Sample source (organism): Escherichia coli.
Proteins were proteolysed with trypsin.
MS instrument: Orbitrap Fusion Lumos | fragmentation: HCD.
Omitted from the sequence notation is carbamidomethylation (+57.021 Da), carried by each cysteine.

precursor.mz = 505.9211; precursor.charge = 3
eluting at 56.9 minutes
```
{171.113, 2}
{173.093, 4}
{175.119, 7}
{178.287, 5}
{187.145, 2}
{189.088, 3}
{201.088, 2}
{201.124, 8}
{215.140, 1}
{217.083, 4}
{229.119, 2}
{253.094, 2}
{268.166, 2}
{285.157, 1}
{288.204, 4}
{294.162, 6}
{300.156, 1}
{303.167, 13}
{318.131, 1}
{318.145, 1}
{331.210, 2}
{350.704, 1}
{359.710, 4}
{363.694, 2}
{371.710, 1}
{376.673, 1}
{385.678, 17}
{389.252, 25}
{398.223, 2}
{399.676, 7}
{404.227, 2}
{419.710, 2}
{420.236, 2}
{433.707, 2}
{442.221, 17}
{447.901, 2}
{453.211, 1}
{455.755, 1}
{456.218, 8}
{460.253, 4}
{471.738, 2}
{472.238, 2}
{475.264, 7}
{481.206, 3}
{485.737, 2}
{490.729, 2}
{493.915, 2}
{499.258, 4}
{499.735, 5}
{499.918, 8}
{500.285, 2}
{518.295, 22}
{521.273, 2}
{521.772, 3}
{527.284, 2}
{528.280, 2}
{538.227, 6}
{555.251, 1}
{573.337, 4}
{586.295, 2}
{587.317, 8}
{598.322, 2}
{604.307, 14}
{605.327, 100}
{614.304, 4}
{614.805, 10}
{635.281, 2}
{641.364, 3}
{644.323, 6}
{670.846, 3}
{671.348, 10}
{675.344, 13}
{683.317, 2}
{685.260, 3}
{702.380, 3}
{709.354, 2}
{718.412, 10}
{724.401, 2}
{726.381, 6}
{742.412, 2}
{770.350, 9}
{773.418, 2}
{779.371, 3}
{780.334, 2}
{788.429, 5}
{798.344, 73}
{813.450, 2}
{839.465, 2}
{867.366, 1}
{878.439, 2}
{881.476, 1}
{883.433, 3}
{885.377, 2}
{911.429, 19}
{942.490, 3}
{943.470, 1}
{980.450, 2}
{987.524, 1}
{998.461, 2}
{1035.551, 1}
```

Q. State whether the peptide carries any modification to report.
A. Nope.

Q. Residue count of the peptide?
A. 13 residues.

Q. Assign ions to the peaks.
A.
175.119  y(1)
288.204  y(2)
389.252  y(3)
518.295  y(4)
605.327  y(5)
303.167  y(5)++
718.412  y(6)
359.710  y(6)++
881.476  y(7)
1035.551  y(9)
644.323  y(11)++
229.119  b(2)
481.206  b(4)
538.227  b(5)
635.281  b(6)
318.145  b(6)++
798.344  b(7)
399.676  b(7)++
911.429  b(8)
456.218  b(8)++
998.461  b(9)
499.735  b(9)++
500.285  y(4)-H2O
587.317  y(5)-H2O
294.162  y(5)-H2O++
350.704  y(6)-H2O++
780.334  b(7)-H2O
980.450  b(9)-H2O
490.729  b(9)-H2O++
555.251  b(10)-H2O++
201.124  a(2)
453.211  a(4)
770.350  a(7)
883.433  a(8)
499.918  precursor-H2O+++
187.145  TL-CO internal
189.088  SE-CO internal
215.140  TL internal
217.083  SE internal
253.094  DH internal
318.131  SET internal

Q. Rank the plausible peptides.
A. DLDHGPYISETLR (0.99)

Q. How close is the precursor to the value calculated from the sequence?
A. Using the theoretical m/z of 505.9195, one obtains an error of +3.3 ppm.

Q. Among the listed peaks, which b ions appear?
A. b2, b4, b5, b6, b7, b8 and b9.

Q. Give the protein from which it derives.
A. DNA-directed RNA polymerase subunit beta (rpoB, P0A8V4), residues 340 to 352.